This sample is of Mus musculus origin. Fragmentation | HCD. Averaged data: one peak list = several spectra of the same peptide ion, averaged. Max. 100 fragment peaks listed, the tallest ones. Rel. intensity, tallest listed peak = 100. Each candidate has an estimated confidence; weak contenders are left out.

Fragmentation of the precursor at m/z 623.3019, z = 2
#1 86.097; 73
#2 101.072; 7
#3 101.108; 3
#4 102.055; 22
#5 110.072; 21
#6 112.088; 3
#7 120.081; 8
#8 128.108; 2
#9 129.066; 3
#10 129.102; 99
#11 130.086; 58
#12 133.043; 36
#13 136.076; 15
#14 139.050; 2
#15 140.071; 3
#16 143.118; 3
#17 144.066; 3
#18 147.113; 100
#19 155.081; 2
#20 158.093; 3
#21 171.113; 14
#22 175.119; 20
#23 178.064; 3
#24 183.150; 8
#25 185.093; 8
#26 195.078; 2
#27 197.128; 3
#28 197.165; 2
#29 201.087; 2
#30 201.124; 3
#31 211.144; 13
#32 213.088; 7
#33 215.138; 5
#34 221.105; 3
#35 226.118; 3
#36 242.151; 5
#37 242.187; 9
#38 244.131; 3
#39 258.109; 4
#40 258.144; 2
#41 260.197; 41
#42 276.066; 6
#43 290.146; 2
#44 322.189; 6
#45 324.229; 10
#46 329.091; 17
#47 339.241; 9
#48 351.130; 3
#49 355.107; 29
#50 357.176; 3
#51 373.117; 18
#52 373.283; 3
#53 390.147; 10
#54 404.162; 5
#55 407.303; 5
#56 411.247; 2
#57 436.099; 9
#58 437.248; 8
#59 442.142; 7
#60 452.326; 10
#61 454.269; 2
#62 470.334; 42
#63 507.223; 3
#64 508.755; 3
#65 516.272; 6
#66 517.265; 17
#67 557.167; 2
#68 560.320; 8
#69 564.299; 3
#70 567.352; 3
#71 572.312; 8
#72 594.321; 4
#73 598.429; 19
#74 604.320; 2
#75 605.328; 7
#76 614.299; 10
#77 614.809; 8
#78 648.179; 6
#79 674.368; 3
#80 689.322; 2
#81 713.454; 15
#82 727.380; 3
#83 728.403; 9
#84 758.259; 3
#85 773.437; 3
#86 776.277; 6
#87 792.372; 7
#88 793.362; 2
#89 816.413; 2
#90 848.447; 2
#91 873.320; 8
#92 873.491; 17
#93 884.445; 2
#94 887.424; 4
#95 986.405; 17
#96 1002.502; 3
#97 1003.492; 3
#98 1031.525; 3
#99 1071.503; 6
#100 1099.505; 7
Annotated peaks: {"147.11": "y1 +K", "260.20": "y2 +L", "373.28": "y3 +L", "470.33": "y4 +P", "598.43": "y5 +K", "713.45": "y6 +D", "873.49": "y7 +C(cam)", "437.25": "y7^2", "517.27": "y8^2 +C(cam)", "213.09": "b2 +Q(pyro)T", "373.12": "b3 +C(cam)", "648.18": "b5 +C(cam)D", "776.28": "b6 +K", "873.32": "b7 +P", "986.41": "b8 +L", "1099.51": "b9 +L", "129.10": "y1-18", "130.09": "y1-17", "242.19": "y2-18", "452.33": "y4-18", "508.76": "y8-17^2", "195.08": "b2-18", "355.11": "b3-18", "758.26": "b6-18", "185.09": "a2", "1071.50": "a9", "614.30": "prec-18^2", "183.15": "internal PL-28", "211.14": "internal PL", "244.13": "internal DK", "276.07": "internal C(cam)D", "324.23": "internal PLL", "339.24": "internal KPL", "404.16": "internal C(cam)DK", "436.10": "internal C(cam)C(cam)D", "454.27": "internal DKPL", "86.10": "Imm-L/I", "101.11": "Imm-K", "133.04": "Imm-C(cam)", "614.81": "prec-18^2 isotope"}
Proposed sequence: Q(pyro)TC(cam)C(cam)DKPLLK (99%)
PTMs: cyclisation to pyroglutamate on Q1, carbamidomethylation on C3 and carbamidomethylation on C4
Molecular formula: C52H88N14O17S2
Theoretical neutral mass: 1244.5893 Da
Bond coverage: 8 of 9
Source protein: Albumin (Alb, P07724)
Residues: 300-309
Stretches of unproven order: Q1-T2